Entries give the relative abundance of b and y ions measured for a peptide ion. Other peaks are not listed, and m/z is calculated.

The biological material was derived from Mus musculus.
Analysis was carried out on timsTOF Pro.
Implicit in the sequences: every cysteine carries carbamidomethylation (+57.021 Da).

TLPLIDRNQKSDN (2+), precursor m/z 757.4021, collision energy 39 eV
312.1918 [602] = b3+
425.2758 [87] = b4+
463.2147 [272] = y4+
653.3868 [243] = b6+
705.3162 [87] = y6+
809.4880 [767] = b7+
861.4173 [1000] = y7+
923.5309 [87] = b8+
976.4443 [583] = y8+
1051.5895 [641] = b9+
1089.5283 [107] = y9+

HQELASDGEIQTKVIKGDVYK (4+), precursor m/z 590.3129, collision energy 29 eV
310.1761 [627] = y2+
333.6639 [712] = b6++
355.1976 [441] = y6++
395.1674 [390] = b3+
409.2445 [424] = y3+
419.6881 [517] = b8++
508.2514 [746] = b4+
525.3213 [313] = y9++
575.8452 [466] = y10++
579.2885 [822] = b5+
581.2930 [305] = y5+
639.8745 [1000] = y11++
666.3206 [483] = b6+
696.4165 [839] = y12++
709.3879 [771] = y6+
760.9377 [508] = y13++
768.8863 [559] = b14++
781.3475 [491] = b7+
789.4485 [415] = y14++
822.4720 [661] = y7+
825.4283 [500] = b15++
838.3690 [390] = b8+
846.9620 [305] = y15++
890.4780 [771] = y16++
917.9865 [458] = b17++
921.5404 [195] = y8+
925.9965 [720] = y17++
967.4116 [390] = b9+
1049.6354 [356] = y9+

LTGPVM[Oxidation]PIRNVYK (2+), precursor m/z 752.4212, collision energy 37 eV
310.1761 [1000] = y2+
468.2816 [219] = b5+
523.2875 [267] = y4+
615.3171 [543] = b6+
679.3886 [428] = y5+
792.4727 [324] = y6+
889.5254 [181] = y7+
981.5550 [200] = b9+
1036.5608 [371] = y8+

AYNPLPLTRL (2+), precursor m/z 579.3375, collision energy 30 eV
349.1506 [322] = b3+
389.2507 [214] = y3+
446.2034 [175] = b4+
502.3347 [361] = y4+
559.2875 [221] = b5+
599.3875 [1000] = y5+
656.3402 [150] = b6+
712.4716 [286] = y6+
809.5244 [914] = y7+
923.5673 [368] = y8+
1026.5731 [43] = b9+

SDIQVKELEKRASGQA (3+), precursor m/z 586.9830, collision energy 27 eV
359.2037 [490] = y7++
400.7111 [335] = b7++
444.2089 [577] = b4+
480.2671 [645] = y9++
521.7744 [678] = b9++
543.2773 [577] = b5+
544.7884 [477] = y10++
589.3052 [329] = y6+
608.8359 [638] = y11++
658.3701 [1000] = y12++
663.8724 [537] = b11++
717.4002 [517] = y7+
722.3994 [429] = y13++
771.4177 [161] = b14++
778.9414 [523] = y14++
800.4149 [282] = b7+
835.4470 [74] = b15++
836.4548 [570] = y15++
846.4428 [329] = y8+
913.4989 [60] = b8+
1042.5415 [269] = b9+
1088.5695 [161] = y10+

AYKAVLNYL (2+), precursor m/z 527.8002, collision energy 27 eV
295.1652 [450] = y2+
363.2027 [336] = b3+
409.2082 [379] = y3+
434.2398 [607] = b4+
522.2922 [336] = y4+
533.3082 [814] = b5+
646.3923 [1000] = b6+
760.4352 [950] = b7+
820.4927 [186] = y7+
923.4985 [479] = b8+
983.5560 [250] = y8+

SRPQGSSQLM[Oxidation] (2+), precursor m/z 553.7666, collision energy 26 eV
341.1932 [768] = b3+
469.2518 [616] = b4+
613.3052 [314] = b6+
700.3373 [570] = b7+
828.3959 [744] = b8+
863.3928 [896] = y8+
941.4799 [1000] = b9+

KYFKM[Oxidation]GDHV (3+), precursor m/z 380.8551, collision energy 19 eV
351.6656 [771] = y6++
370.1721 [807] = y3+
425.1998 [734] = y7++
427.1936 [1000] = y4+
439.2340 [385] = b3+
506.7315 [826] = y8++
512.2394 [899] = b8++
567.3289 [395] = b4+
574.2290 [661] = y5+
702.3239 [404] = y6+
849.3923 [642] = y7+
886.4128 [615] = b7+

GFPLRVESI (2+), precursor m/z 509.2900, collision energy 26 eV
571.3351 [130] = b5+
603.3461 [356] = y5+
670.4035 [130] = b6+
716.4301 [849] = y6+
799.4461 [411] = b7+
813.4828 [1000] = y7+
886.4781 [363] = b8+

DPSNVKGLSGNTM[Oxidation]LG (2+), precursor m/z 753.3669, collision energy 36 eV
414.1619 [463] = b4+
437.2065 [1000] = y4+
513.2303 [684] = b5+
551.2494 [474] = y5+
608.2708 [221] = y6+
641.3253 [95] = b6+
695.3029 [568] = y7+
698.3468 [737] = b7+
811.4308 [505] = b8+
865.4084 [232] = y9+
898.4629 [95] = b9+
955.4843 [842] = b10+
1069.5272 [674] = b11+
1092.5718 [558] = y11+

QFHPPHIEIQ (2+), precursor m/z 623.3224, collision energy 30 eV
389.2031 [352] = y3+
413.1932 [352] = b3+
502.2871 [432] = y4+
510.2459 [392] = b4+
607.2987 [80] = b5+
639.3461 [232] = y5+
736.3988 [392] = y6+
744.3576 [448] = b6+
833.4516 [1000] = y7+
857.4417 [368] = b7+
970.5105 [384] = y8+
986.4843 [424] = b8+
1099.5684 [592] = b9+

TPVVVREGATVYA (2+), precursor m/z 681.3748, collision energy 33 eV
298.1761 [1000] = b3+
352.1867 [691] = y3+
397.2445 [330] = b4+
453.2344 [485] = y4+
496.3130 [722] = b5+
652.4141 [423] = b6+
710.3356 [660] = y7+
781.4567 [691] = b7+
866.4366 [217] = y8+
909.5153 [577] = b9+
965.5051 [93] = y9+
1010.5629 [763] = b10+
1064.5735 [371] = y10+

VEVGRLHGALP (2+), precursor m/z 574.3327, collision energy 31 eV
494.2722 [298] = y5+
541.3093 [306] = b5+
654.3933 [1000] = b6+
763.4573 [446] = y7+
791.4523 [405] = b7+
820.4788 [488] = y8+
848.4737 [190] = b8+
919.5108 [529] = b9+
919.5472 [380] = y9+
1032.5948 [74] = b10+